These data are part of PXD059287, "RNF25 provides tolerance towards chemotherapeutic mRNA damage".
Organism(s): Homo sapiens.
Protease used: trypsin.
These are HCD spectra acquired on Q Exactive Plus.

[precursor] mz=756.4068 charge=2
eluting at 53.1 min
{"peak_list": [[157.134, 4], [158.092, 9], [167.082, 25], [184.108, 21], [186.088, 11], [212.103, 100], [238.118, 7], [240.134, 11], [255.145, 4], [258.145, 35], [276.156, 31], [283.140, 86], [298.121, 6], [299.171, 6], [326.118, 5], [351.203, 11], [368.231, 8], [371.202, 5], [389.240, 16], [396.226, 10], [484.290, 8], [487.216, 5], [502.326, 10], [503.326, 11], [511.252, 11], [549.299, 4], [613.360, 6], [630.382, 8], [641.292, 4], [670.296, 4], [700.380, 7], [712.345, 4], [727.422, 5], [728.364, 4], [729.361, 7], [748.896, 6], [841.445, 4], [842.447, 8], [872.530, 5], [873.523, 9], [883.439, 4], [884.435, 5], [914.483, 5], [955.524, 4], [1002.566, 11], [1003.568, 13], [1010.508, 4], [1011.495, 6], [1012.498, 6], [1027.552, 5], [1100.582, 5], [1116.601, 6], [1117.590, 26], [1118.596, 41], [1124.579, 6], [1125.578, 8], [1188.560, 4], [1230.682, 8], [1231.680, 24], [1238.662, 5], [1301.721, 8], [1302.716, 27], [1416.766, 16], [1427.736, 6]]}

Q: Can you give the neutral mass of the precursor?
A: The expression (m/z − 1.00728) × 2 evaluates to 1510.799 Da.

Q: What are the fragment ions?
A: 276.156 (y2) | 389.240 (y3) | 502.326 (y4) | 630.382 (y5) | 872.530 (y6) | 1116.601 (y8) | 212.103 (b2) | 283.140 (b3) | 396.226 (b4) | 511.252 (b5) | 258.145 (y2-H2O) | 613.360 (y5-NH3) | 184.108 (a2) | 255.145 (a3) | 368.231 (a4) | 158.092 (int. NA-CO) | 186.088 (int. NA) | 299.171 (int. NAL) | 371.202 (int. K(gg)Q) | 484.290 (int. K(gg)QL) | 487.216 (int. DEK(gg))

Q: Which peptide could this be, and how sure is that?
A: PNALDEK(gg)QLIEK 0.99

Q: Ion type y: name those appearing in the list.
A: y2, y3, y4, y5, y6 and y8.